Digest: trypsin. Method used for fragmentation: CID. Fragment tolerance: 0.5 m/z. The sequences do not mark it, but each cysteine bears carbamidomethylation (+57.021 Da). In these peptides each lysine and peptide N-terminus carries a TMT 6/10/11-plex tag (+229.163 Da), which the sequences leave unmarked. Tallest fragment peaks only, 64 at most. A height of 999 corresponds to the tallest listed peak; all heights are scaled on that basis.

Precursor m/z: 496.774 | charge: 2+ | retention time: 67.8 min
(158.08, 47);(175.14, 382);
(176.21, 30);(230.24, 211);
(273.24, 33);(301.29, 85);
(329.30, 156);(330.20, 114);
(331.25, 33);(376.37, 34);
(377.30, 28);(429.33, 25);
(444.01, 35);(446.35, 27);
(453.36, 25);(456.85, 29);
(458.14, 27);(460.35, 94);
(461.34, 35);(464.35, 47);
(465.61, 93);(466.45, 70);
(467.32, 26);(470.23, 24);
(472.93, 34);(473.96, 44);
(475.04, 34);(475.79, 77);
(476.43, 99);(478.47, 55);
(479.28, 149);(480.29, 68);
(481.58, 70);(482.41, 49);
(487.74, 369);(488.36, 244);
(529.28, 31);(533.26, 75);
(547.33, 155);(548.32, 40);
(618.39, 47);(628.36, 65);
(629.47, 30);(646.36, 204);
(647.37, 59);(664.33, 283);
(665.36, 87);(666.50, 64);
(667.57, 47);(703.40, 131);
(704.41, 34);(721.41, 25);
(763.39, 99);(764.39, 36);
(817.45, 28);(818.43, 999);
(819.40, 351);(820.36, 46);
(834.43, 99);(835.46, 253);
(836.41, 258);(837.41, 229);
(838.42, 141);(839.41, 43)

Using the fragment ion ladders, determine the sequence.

For the precursor at m/z 496.774 in charge state 2+, the neutral mass is 991.533 Da.

y ladder, starting at 19.018 for water plus a proton, read from the C-terminus:
y1 175.14: +156.12 = R
y ion 446.35: +271.21 = a gap that fits D + R (order open)
y ion 533.26: +86.91 = S
y ion 664.33: +131.07 = M
Between the last y ion and the whole peptide (MH+): 328.21 = V with the terminal +229.16

b series, N-terminal end first, starting from the mass of a proton (1.007):
b1 329.30: +328.29 = V with the terminal +229.16
b2 460.35: +131.05 = M
b3 547.33: +86.98 = S
b4 646.36: +99.03 = V
b5 703.40: +57.04 = G
b6 818.43: +115.03 = D
From the end of the b ladder to the whole peptide (MH+, less water): 156.10 = R

Match: VMSVGDR, calculated mass 991.532 Da.

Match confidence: 99%
Annotated peaks: y_1-NH3 158.08, y_1 175.14, a_1 301.29, b_1 329.30, y_4 446.35, b_2 460.35, b_2 13C 461.34, parent-H2O 2+ 487.74, b_3-H2O 529.28, y_5 533.26, b_3 547.33, b_3 13C 548.32, a_4 618.39, b_4-H2O 628.36, b_4-H2O 13C 629.47, b_4 646.36, y_6 664.33, y_6 13C 665.36, b_5 703.40, b_5 13C 704.41, b_6 818.43, b_6 13C 819.40